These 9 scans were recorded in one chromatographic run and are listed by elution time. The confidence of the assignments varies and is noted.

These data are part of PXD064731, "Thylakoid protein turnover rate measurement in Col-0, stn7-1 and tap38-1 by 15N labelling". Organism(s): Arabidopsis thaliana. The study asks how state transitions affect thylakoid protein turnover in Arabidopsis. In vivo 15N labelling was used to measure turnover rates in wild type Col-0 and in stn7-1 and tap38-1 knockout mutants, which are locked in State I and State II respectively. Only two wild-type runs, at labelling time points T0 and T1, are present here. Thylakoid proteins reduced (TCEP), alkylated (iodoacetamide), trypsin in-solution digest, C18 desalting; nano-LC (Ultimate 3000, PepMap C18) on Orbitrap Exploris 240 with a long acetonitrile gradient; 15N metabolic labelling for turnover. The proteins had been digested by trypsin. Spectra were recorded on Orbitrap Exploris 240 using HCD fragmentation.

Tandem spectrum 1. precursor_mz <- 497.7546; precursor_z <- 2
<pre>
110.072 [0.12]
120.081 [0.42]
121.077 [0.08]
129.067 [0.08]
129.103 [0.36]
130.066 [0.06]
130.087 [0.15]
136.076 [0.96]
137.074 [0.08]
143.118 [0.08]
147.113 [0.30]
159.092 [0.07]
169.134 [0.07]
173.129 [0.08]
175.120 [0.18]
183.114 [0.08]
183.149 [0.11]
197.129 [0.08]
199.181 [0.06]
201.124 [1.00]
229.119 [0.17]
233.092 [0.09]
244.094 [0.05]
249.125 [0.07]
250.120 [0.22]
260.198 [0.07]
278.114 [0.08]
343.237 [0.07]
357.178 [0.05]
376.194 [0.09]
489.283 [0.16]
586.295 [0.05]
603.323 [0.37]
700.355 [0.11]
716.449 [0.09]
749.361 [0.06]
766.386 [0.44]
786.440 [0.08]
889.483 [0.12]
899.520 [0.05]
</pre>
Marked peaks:
175.12 y1
376.19 y3
489.28 y4
603.32 y5
766.39 y6
229.12 b2
586.30 y5-NH3
749.36 y6-NH3
201.12 a2
250.12 internal-YN-CO
278.11 internal-YN
136.08 imm. Y
Proposed sequence: DLYNLNSR, probability 0.99
Precursor error: +6.7 ppm
Intensity explained: 55%
Order not fixed by the main ion series: D1-L2, N6-S7

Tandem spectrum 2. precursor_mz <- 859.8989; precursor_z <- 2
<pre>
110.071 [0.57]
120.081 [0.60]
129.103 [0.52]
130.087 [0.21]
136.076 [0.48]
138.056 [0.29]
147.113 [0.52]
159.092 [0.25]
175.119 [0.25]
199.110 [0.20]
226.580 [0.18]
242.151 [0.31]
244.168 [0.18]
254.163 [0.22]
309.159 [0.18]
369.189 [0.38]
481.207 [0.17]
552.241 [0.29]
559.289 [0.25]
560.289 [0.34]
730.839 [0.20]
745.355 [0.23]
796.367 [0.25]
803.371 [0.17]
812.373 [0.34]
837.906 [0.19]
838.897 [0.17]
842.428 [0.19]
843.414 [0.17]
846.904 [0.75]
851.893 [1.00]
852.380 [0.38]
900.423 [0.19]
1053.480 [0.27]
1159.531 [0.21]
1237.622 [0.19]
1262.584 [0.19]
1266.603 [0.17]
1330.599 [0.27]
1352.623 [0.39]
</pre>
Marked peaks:
147.11 y1
900.42 y7
1159.53 y9
1330.60 y11
242.15 b3
560.29 b6
129.10 y1-H2O
130.09 y1-NH3
120.08 imm. F
136.08 imm. Y
Proposed sequence: AGIFGNMQNM[Oxidation]YETVK, probability 0.90
Precursor error: +1.7 ppm
Intensity explained: 30%
From protein: Nucleoid-associated protein At2g24020, chloroplastic (STIC2, O82230)
Organism: Arabidopsis thaliana
Order not fixed by the main ion series: A1-I3, G5-N6, M7-Q8, N9-V14

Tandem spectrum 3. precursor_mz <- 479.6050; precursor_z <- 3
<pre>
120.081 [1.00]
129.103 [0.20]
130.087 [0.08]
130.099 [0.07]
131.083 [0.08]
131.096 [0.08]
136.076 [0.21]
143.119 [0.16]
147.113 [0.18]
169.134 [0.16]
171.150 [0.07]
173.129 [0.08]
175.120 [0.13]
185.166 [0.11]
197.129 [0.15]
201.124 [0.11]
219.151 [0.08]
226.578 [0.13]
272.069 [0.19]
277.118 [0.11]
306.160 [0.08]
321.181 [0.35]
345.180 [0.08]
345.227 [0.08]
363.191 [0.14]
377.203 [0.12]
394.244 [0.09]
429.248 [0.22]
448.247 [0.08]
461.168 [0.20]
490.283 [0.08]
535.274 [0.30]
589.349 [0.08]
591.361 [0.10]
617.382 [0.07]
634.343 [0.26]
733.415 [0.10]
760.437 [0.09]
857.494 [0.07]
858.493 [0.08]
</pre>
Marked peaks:
147.11 y1
377.20 y3
448.25 y4
535.27 y5
634.34 y6
733.42 y7
345.18 b4
129.10 y1-H2O
130.09 y1-NH3
120.08 imm. F
Proposed sequence: GSTVVLFVVSATEK, probability 0.99
Precursor error: +0.6 ppm
Intensity explained: 40%
From protein: PsbP domain-containing protein 6, chloroplastic (PPD6, Q9LXX5)
Organism: Arabidopsis thaliana
Order not fixed by the main ion series: G1-V4, V5-F7, T12-E13

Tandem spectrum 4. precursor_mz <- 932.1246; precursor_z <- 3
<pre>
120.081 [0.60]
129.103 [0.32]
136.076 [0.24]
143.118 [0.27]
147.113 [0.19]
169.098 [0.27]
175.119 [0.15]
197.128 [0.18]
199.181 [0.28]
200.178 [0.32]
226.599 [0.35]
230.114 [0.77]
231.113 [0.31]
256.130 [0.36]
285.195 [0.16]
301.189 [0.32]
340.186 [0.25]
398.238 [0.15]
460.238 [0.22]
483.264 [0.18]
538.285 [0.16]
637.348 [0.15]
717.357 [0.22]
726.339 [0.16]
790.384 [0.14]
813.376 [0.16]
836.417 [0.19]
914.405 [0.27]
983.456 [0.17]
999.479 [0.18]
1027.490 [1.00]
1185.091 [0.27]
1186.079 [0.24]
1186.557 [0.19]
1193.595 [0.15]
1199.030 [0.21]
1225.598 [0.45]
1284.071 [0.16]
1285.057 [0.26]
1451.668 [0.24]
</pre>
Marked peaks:
147.11 y1
1185.09 y23^2
129.10 y1-H2O
143.12 a2
120.08 imm. F
Proposed sequence: GLPASPGAAVGQVVFTAEEAEAWHSQGK, probability 0.60 / IVRSSDTYTAMIDGFC[Carbamidomethyl]KTGM[Oxidation]LNVAK, probability 0.10
The evidence is split between these peptides.

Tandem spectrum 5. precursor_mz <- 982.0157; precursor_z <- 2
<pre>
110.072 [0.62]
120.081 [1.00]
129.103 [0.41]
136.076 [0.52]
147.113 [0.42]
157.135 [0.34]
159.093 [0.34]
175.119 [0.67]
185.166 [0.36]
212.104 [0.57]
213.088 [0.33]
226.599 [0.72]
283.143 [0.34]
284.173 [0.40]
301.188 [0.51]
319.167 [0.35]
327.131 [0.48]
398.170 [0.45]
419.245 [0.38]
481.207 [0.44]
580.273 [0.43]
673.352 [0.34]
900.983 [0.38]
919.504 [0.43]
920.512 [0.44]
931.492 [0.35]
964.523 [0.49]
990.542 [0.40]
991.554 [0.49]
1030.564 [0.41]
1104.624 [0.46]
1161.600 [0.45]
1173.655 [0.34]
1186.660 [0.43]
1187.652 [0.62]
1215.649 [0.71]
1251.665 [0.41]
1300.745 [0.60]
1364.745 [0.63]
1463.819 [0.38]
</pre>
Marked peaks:
175.12 y1
931.49 y8
1030.56 y9
1161.60 b10
185.17 a2
136.08 imm. Y
Proposed sequence: VLPYDTLMVELDVSNVR, probability 0.90
Precursor error: +1.8 ppm
Intensity explained: 15%
Order not fixed by the main ion series: V1-M8, L11-V16

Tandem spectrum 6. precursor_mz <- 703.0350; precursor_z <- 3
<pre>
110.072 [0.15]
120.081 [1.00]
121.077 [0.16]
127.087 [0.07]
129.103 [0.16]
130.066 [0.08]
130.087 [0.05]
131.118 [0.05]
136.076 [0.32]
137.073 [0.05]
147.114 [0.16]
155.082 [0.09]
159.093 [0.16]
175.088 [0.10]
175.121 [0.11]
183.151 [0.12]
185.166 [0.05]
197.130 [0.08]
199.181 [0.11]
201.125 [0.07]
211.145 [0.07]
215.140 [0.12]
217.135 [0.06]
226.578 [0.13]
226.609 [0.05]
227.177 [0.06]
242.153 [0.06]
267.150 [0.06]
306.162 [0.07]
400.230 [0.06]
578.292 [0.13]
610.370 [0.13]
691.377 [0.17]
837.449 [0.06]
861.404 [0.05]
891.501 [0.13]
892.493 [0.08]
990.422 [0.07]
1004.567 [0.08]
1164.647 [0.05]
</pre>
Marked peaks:
175.12 y1
578.29 y5
691.38 y6
891.50 y8
1004.57 y9
242.15 b2
990.42 b9
Proposed sequence: LQASTDMNELLSLISTQSR, probability 0.90
Precursor error: +9.7 ppm
Intensity explained: 16%
Order not fixed by the main ion series: L1-Q2, A3-E9, S12-L13, S15-S18

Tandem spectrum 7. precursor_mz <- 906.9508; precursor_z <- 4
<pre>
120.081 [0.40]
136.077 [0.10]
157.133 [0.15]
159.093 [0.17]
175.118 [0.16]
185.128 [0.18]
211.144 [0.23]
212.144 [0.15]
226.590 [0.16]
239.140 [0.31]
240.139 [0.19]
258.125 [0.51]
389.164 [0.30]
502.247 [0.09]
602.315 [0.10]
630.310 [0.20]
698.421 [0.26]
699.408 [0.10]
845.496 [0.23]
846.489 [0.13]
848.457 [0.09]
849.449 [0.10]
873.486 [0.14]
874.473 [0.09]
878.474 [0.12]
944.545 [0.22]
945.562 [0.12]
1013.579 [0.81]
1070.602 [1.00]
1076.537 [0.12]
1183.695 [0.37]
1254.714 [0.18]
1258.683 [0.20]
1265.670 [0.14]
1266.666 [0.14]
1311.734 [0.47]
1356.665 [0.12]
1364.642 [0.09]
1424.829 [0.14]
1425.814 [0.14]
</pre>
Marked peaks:
175.12 y1
848.46 y6
1076.54 y8
185.13 b2
157.13 a2
120.08 imm. F
136.08 imm. Y
159.09 imm. W
Proposed sequence: LAEEFGPEWAMQHIVPQVLEMINNPHYLYR, probability 0.60

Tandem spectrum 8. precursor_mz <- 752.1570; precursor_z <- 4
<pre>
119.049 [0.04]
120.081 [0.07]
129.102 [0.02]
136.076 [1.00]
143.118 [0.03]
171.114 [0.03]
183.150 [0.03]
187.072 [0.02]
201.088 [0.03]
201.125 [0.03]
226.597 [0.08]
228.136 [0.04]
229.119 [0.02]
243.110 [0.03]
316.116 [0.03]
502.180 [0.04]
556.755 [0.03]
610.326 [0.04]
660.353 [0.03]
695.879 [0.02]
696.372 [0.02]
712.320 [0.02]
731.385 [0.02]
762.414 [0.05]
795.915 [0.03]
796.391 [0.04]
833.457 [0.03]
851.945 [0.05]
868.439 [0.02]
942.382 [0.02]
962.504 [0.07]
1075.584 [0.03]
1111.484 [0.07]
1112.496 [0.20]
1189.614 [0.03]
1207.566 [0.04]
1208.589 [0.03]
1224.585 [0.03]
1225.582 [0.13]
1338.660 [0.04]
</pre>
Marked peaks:
762.41 y6
833.46 y7
962.50 y8
1075.58 y9
1189.61 y10
243.11 b2
660.35 b12^2
695.88 b13^2
731.39 b14^2
795.92 b15^2
143.12 internal-GL-CO
171.11 internal-GL
201.09 internal-EA
201.13 internal-LS
228.14 internal-LN
229.12 internal-DL
136.08 imm. Y
Proposed sequence: NQLSDLHGLLVEAAEILNIEAPDLYVR, probability 0.90
Precursor error: +4.0 ppm
Intensity explained: 57%
Order not fixed by the main ion series: N1-Q2, L3-E12, P22-R27

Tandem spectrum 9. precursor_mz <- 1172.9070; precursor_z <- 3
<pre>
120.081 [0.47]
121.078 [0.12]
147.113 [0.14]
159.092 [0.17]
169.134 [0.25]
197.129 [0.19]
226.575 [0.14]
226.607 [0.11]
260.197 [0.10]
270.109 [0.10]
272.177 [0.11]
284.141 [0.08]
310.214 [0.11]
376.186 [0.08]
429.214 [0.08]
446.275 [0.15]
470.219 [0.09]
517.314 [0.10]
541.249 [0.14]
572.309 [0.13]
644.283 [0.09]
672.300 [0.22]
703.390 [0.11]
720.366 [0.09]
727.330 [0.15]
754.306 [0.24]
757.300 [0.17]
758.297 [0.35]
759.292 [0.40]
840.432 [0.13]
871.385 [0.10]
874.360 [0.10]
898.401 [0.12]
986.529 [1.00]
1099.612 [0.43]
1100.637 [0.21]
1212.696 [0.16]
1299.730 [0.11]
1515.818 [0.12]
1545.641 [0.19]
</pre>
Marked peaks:
147.11 y1
260.20 y2
446.28 y3
517.31 y4
703.39 y5
986.53 y7
1099.61 y8
1212.70 y9
1299.73 y10
1515.82 y12
429.21 b3
672.30 b5
898.40 b7
1545.64 b13
272.18 a2
169.13 internal-PV-CO
197.13 internal-PV
284.14 internal-PW
310.21 internal-PVL
376.19 internal-LFD
470.22 internal-PWW
572.31 internal-PVLFD
120.08 imm. F
159.09 imm. W
Proposed sequence: WLEENPETTSNDEPVLFDTSIIPWWAWIK, probability 0.99
Precursor error: +1.9 ppm
Intensity explained: 64%
Order not fixed by the main ion series: W1-E3, E4-N5, P6-E7, T8-E13, P14-F17, D18-T19, P23-W24